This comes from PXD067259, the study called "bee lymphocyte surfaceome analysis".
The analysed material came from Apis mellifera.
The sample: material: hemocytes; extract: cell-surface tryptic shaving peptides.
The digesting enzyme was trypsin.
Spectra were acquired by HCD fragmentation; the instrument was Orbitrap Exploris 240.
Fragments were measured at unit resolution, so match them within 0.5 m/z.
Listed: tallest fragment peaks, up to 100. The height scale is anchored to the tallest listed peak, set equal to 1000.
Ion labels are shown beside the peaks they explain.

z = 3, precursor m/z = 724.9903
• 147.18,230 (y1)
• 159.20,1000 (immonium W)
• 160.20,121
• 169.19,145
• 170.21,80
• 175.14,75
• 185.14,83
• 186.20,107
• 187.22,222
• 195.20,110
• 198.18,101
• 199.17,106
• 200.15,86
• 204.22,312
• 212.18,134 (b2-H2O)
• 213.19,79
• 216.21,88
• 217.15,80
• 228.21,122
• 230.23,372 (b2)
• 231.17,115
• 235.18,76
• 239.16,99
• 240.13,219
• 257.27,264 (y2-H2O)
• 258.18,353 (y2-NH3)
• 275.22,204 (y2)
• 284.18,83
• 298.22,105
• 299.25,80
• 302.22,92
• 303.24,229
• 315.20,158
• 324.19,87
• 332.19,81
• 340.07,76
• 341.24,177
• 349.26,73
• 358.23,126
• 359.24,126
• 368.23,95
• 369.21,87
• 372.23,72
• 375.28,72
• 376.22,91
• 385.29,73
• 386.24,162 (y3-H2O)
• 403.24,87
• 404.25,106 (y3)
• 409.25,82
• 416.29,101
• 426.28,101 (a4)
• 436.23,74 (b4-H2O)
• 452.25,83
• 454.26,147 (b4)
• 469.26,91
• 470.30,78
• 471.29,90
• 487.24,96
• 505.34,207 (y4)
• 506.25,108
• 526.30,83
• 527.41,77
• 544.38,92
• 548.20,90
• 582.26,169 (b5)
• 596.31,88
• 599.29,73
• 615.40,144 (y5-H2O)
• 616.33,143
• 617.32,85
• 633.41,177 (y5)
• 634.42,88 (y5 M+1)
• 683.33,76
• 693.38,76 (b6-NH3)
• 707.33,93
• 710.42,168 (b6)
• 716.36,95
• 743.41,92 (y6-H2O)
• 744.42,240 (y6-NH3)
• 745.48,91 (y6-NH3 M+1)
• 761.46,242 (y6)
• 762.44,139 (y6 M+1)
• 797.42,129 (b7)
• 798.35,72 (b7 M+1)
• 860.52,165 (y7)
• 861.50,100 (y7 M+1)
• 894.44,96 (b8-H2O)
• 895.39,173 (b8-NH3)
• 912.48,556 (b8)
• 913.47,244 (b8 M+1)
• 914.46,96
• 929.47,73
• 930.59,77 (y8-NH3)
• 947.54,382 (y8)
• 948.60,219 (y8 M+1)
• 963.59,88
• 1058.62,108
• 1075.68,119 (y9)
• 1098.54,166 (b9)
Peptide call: DNSHQQSDWQSVQQTEQK
Estimated probability: 0.99
Formula: C88H133N29O36; Theoretical neutral mass: 2171.9468 Da; Mass error: +1.0 ppm; Intensity explained: 53%; Observed mass: 2171.949 Da; Cleavage: one end was not made by the enzyme; Order taken from the database: D1-N2, S3-H4